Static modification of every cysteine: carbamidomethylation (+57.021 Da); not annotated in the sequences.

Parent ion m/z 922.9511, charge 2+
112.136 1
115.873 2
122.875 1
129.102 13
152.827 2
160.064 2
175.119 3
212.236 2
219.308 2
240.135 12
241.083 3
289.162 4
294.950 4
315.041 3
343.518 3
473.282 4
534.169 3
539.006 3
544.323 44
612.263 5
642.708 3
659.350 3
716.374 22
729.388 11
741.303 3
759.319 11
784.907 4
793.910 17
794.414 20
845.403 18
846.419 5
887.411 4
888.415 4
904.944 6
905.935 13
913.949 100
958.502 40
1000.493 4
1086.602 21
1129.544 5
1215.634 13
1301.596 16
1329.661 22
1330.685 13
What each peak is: 175.119 (y1 +R), 289.162 (y2 +N), 473.282 (y4 +AL), 544.323 (y5 +A), 659.350 (y6 +D), 716.374 (y7 +G), 845.403 (y8 +E), 958.502 (y9 +L), 1086.602 (y10 +K), 1215.634 (y11 +E), 1329.661 (y12 +N), 729.388 (y13^2 +K), 793.910 (y14^2 +E), 759.319 (b6), 887.411 (b7 +K), 1000.493 (b8 +L), 1129.544 (b9 +E), 1301.596 (b11 +GD), 784.907 (y14-18^2), 241.083 (b2-18), 612.263 (b5-18), 741.303 (b6-18), 913.949 (precursor-18^2), 794.414 (y14^2 iso1), 888.415 (b7 iso1)
Shortlist: {"EEEKNEKLEGDAALNR": "high, 99%"}
PTMs: none
Explained intensity: 81%
Source protein: Protein SGT1 homolog (SUGT1, Q9Y2Z0)
Position in protein: 296-311
Precursor neutral mass: 1843.888 Da

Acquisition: Organism: Homo sapiens. Protease used: trypsin. The fragmentation method was HCD.